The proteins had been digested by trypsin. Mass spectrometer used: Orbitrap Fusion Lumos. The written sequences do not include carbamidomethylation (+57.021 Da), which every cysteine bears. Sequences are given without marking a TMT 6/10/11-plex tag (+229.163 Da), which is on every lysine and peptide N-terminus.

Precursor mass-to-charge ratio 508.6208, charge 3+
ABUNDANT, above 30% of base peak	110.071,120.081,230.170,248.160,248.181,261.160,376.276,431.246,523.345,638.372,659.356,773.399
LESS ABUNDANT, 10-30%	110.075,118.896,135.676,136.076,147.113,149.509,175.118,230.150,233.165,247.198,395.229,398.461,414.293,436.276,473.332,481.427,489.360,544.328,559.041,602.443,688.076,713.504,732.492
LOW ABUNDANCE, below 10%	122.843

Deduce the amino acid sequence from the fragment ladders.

Precursor at m/z 508.6208 and 3+, hence neutral mass 1522.841 Da.

y ladder, read from the C-terminal end, beginning with water plus a proton (19.018):
y1 376.276: +357.258 = K(+229.16)
y2 523.345: +147.069 = F
y3 638.372: +115.027 = D
Remainder from the last y ion to MH+: 885.48 = a stretch of undetermined residues

The b series is read from the N-terminus and starts from a proton (1.007):
b2 431.246: +430.239 = possibly N + S, after taking off the terminal +229.16
b3 544.328: +113.082 = L/I
b4 659.356: +115.028 = D
b5 773.399: +114.043 = N

Between the cleavages of b 773.399 and y 638.372, by the precursor mass: 113.08 = L/I

These singly charged ions give only part of the sequence: [430.239 Da]LDNLDFK. Each L may be isoleucine.

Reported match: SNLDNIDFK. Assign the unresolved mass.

430.239: [+229.1629]-SN, 430.238 by calculation
The whole peptide comes to 1522.840 Da, against 1522.841 measured.

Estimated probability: 0.99
Annotated peaks:
- 120.081: imm(F)
- 230.170: tag ion
- 376.276: y1
- 431.246: b2
- 523.345: y2
- 544.328: b3
- 638.372: y3
- 659.356: b4
- 773.399: b5